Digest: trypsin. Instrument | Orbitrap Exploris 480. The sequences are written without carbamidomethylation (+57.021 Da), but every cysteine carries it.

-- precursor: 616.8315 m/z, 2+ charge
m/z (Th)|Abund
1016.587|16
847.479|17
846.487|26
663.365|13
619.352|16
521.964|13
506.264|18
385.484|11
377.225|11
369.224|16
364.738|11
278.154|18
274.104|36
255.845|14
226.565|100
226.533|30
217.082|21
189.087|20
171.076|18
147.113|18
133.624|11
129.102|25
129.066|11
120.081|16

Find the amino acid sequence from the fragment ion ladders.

Converting the precursor at m/z 616.8315 (2+) to neutral mass gives 1231.648 Da.

Take water plus a proton (19.018) as the start and read the y series from the C-terminus:
y1 147.113: +128.095 = K
y2 278.154: +131.041 = M
y3 377.225: +99.071 = V
y4 506.264: +129.039 = E
y5 619.352: +113.088 = L/I
y7 846.487: +227.135 = tentatively A + R, or L/I + N, or Q + V, order unknown
y9 1016.587: +170.100 = tentatively A + V, or G + L/I, order unknown
Taking the last y ion from MH+ leaves 216.07 = tentatively D + T, or E + S, order unknown

b ladder as read from the N-terminus, with a proton (1.007) as the base:
b2 217.082: +216.075 = tentatively D + T, or E + S, order unknown
b3 274.104: +57.022 = G

b 274.104 plus y 846.487 differs from the neutral mass plus two protons by 113.07 = L/I

That gives <216.075>GL<227.135>LEVMK; these steps do not settle the rest. Each L may be isoleucine.

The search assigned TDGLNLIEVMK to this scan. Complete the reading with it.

216.075 = TD (calculated 216.075)
227.135 = NL (calculated 227.127)
Total: 1231.648 Da calculated, 1231.648 Da from the precursor.

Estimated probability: 99%
Peak labels: y1 +K = 147.113, y2 +M = 278.154, y3 +V = 377.225, y4 +E = 506.264, y5 +I = 619.352, y7 +NL = 846.487, y9 +GL = 1016.587, b2 +TD = 217.082, b3 +G = 274.104, y1-H2O = 129.102, a2 = 189.087